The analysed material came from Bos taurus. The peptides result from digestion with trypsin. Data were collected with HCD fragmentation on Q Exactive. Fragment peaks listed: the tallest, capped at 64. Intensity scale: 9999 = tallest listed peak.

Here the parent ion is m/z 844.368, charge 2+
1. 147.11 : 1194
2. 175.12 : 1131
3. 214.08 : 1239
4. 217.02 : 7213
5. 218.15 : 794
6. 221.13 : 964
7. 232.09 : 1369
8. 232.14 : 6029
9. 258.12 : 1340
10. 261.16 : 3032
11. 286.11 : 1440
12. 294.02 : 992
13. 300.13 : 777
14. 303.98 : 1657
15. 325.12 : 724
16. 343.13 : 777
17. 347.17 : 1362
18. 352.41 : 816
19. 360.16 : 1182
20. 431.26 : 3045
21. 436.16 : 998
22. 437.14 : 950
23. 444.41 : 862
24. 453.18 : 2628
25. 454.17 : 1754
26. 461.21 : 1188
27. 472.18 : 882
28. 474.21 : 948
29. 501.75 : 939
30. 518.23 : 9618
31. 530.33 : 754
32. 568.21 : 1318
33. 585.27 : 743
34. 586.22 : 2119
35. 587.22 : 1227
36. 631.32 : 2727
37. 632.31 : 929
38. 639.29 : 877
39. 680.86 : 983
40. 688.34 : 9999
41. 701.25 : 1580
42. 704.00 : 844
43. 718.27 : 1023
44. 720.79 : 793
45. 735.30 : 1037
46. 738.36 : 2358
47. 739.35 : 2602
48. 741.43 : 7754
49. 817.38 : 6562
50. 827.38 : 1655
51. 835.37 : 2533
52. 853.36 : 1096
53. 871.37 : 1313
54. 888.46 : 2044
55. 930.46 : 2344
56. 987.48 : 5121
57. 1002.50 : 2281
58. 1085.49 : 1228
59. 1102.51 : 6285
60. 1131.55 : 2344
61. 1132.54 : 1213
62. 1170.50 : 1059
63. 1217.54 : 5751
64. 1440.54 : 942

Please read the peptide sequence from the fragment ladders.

Precursor record: m/z 844.368 | charge 2+ | neutral mass 1686.721 Da.

From a start of water plus a proton (19.018), the y ions read from the C-terminal end:
y1 175.12: +156.10 = R
y2 232.14: +57.02 = G
y3 347.17: +115.03 = D
y4 461.21: +114.04 = N
y5 518.23: +57.02 = G
y6 631.32: +113.09 = L/I
y7 688.34: +57.02 = G
y8 817.38: +129.04 = E
y9 930.46: +113.08 = L/I
y10 987.48: +57.02 = G
y11 1102.51: +115.03 = possibly D
y12 1217.54: +115.03 = D
The whole peptide (MH+) lies 470.19 above the last y ion, matching an unread stretch

b series, reading in from the N-terminus, initial value a proton (1.007):
b? 286.11: +285.10 = an unread stretch
b? 343.13: +57.02 = G
b? 586.22: +243.09 = a gap that fits D + Q, or E + N, or G + W (order open)
b? 701.25: +115.03 = possibly D
b? 1170.50: +469.25 = an unread stretch

Given the precursor mass, the b ion at 343.13 and the y ion at 1217.54 break bonds that are 128.07 apart: Q

Putting the steps together: {285.10}GQD{115.03}GLEGLGNDGR. This is not a full sequence. L is written for L/I.

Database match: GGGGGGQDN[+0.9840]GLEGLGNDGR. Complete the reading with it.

- GGGGG: calculated 285.107, observed 285.10
- N[+0.9840]: calculated 115.027, observed 115.03
Total: 1686.719 Da calculated, 1686.721 Da from the precursor.

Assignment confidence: 0.99
Fragment ions: 688.34: y7, 518.23: y5, 817.38: y8, 1102.51: y11, 232.14: y2, 1217.54: y12, 987.48: y10, 631.32: y6, 453.18: b7-H2O, 835.37: precursor-H2O++, 930.46: y9, 586.22: b8, 454.17: b7-NH3, 701.25: b9, 286.11: b5, 347.17: y3, 258.12: a5, 568.21: b8-H2O, 1085.49: y11-NH3, 461.21: y4, 175.12: y1, 1170.50: b14, 300.13: int(GGGQ), 343.13: b6, 325.12: b6-H2O